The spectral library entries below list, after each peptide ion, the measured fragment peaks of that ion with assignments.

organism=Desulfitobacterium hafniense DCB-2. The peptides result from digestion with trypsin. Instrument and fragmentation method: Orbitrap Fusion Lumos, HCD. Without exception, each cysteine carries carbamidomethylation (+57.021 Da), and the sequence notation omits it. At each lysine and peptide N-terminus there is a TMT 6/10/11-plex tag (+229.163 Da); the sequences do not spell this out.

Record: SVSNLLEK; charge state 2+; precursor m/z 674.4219
110.0721 3
120.0818 4
136.0767 2
173.1510 6
175.1204 4
175.1577 3
176.1611 6
178.2506 7
186.1545 4
188.1612 9
202.0838 6 internal SN
218.1514 2
229.1687 2
230.1721 100 whole tag
230.1786 5
287.1941 3
289.2098 14 a1
299.1943 2
301.2101 3
313.2461 2
315.1690 4 internal SNL
315.2619 2
317.2051 37 b1
343.2576 3
376.2794 36 y1
388.2794 15 a2
398.2636 4 b2-H2O
416.2747 18 b2
475.3115 4 a3
483.3540 3
485.2971 2 b3-H2O
487.3123 3 y2-H2O
503.3075 18 b3
505.3235 22 y2
511.3495 2
548.2792 5
589.3561 10 a4
599.3411 6 b4-H2O
603.3686 2
617.3514 43 b4
618.3337 2
618.4083 20 y3
646.4177 3
665.4174 3 precursor-H2O++
665.9105 5 precursor-NH3++
702.4409 18 a5
730.4366 37 b5
731.4932 11 y4
811.4846 2
815.5258 4 a6
843.5215 20 b6
845.5370 8 y5
932.5699 24 y6
944.5705 3 a7
972.5651 17 b7
990.5758 6
1031.6399 9 y7
1118.6716 12
1171.6981 3
1172.6898 6
1175.6991 4
1189.7104 30
1190.7091 31
1192.7188 19
Chance of being right: 0.99

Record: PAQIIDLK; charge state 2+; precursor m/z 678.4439
110.0722 3
136.0768 4
146.0612 4
171.1145 3
173.1510 4
174.0563 4
175.1203 3
177.0385 3
178.2539 29
186.1547 6
188.1611 10
225.5127 3
229.1682 3
230.1720 100 whole tag
297.1577 6
315.2620 5
329.2408 4
343.2571 14
358.2692 3 y1-H2O
360.9081 3
370.2683 9 a2
376.2791 25 y1
398.2636 23 b2
399.0939 3
415.2907 4
433.3004 4
442.3269 6
488.0509 3
489.3644 45 y2
490.3232 9
498.3284 10 a3
513.3652 9
526.3241 33 b3
537.3282 4
544.7866 4
565.3227 12
584.4012 6
604.3655 12
604.3935 8 y3
611.4144 7 a4
639.4083 20 b4
663.8414 3
683.4111 3
699.4293 9
716.4556 7
717.4768 17 y4
752.4933 12 b5
753.2253 3
830.5635 10 y5
849.1447 3
850.4948 4 b6-NH3
867.5215 37 b6
958.6238 7 y6
980.6058 8 b7
1013.4693 4
1015.2766 3
1029.6597 6 y7
1073.8318 3
1126.7147 12
1152.8838 3
1197.7522 21
1198.5861 4
1201.7552 13
1355.3942 3
Chance of being right: 0.99

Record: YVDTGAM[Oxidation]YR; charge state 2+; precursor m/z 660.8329
116.0717 6
136.0770 28 Imm-Y
146.0825 4
158.0939 9 y1-NH3
159.1018 5
175.1205 26 y1
176.1614 4
178.2502 23
178.2569 10
188.1613 4
206.0944 7
219.1147 6
229.1692 5
230.1723 61 whole tag
292.1797 4
301.2464 6
321.1589 15 y2-NH3
338.1856 8 y2
344.2163 9
365.2422 24 a1
374.2004 4
376.2786 6
393.1923 4
393.2375 23 b1
404.1973 9
421.2243 4 y3-CH4SO
427.2544 10
464.2301 9
464.3120 18 a2
473.3339 5
491.2538 16
492.3060 12 b2
501.2927 5
523.2673 5
526.3247 21
562.3278 13
569.3661 7
590.3228 18
597.3616 19
607.3353 36 b3
628.8335 100 precursor-CH4SO++
628.8882 15
629.3889 18
650.3317 55 y6-CH4SO
653.3206 4
675.4268 5
708.3838 5 b4
765.3572 9 y7-CH4SO
765.4055 33 b5
808.4486 10 a6
836.4426 25 b6
864.4281 14 y8-CH4SO
919.4811 15 b7-CH4SO
1027.4923 12
1028.5300 11
1081.5028 6
1084.5155 5
1098.5310 32
1099.5304 33
1099.6404 6
1101.5410 18
1102.5389 26
1102.6282 4
1162.6412 5
Chance of being right: 0.99

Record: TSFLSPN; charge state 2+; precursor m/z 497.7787
120.0820 8 Imm-F
133.0621 11 y1
136.0771 3
157.0987 6 internal SP-CO
171.1144 8
173.1512 3
176.1613 6
178.2505 8
181.0988 5
182.0465 7
185.0938 6 internal SP
188.1614 3
199.1096 5
200.6434 9
213.0889 23 y2-NH3
230.1156 89 y2
230.1723 52 whole tag
247.1989 4
287.1942 6
290.6709 4
296.1270 5
301.2099 4
303.2259 12 a1
303.6281 3
313.6740 8
317.1484 5 y3
317.6257 8
331.2211 50 b1
356.2189 5
360.1256 6
367.6582 4
372.2479 3
376.2795 46
390.2587 6 a2
400.2433 6 b2-H2O
408.7485 3
418.2538 38 b2
445.3016 8
471.3173 4
489.3646 28
537.3282 38 a3
543.3025 100
547.3125 10 b3-H2O
565.3232 72 b3
572.4020 3
587.3403 5
590.4128 27
599.3506 4
600.3974 14
626.3401 18
650.4130 15 a4
659.3811 5
669.4544 4
678.4079 38 b4
687.4659 28
690.3388 23
711.4297 6
715.3992 5
716.4017 11
737.4451 12 a5
747.4295 13 b5-H2O
765.4400 16 b5
775.4289 4
776.4313 4
Chance of being right: 0.99